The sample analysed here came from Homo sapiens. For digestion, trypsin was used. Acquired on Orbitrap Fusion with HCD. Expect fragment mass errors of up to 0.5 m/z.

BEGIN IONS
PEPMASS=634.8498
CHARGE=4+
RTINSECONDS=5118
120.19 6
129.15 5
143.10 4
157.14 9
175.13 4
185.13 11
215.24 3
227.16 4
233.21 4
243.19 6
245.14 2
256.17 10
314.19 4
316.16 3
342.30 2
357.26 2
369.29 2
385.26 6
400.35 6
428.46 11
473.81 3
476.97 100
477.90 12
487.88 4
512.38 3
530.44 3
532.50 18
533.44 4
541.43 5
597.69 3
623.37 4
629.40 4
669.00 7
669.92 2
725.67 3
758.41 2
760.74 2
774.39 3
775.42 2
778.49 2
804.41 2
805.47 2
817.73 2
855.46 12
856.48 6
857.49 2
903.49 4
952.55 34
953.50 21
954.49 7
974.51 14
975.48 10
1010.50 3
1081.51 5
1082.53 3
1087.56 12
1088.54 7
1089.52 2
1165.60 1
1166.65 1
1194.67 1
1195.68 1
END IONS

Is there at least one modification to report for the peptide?
No, none to report.

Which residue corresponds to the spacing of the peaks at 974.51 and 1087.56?
Taking the difference yields 113.05, in agreement with leucine or isoleucine (L/I), residue mass 113.08.

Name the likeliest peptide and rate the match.
GLKNVFDEAILAALEPPETQPKR (near certain)

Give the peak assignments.
476.97 → y(8)++
952.55 → y(8)
953.50 → y(8) iso1
974.51 → b(9)
1087.56 → b(10)
855.46 → y(7)
428.46 → y(7)++
975.48 → b(9) iso1
157.14 → y(1)-H2O
669.00 → y(12)++
1088.54 → b(10) iso1
120.19 → F immonium
400.35 → y(3)
385.26 → a(4)
856.48 → y(7) iso1
541.43 → y(9)++
1081.51 → y(9)
143.10 → a(2)
903.49 → b(8)
175.13 → y(1)
629.40 → y(5)
487.88 → b(9)++
512.38 → b(5)
1082.53 → y(9) iso1
774.39 → b(7)
758.41 → y(6)
775.42 → b(7) iso1
1194.67 → y(10)

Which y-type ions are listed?
y1, y3, y5, y6, y7, y8, y9, y10 and y12.

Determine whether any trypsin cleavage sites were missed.
2, namely after K3 and K22.

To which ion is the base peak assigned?
m/z: 476.97 | Ion: y(8)++ | Description: the last 8 residues (PPETQPKR), charge 2+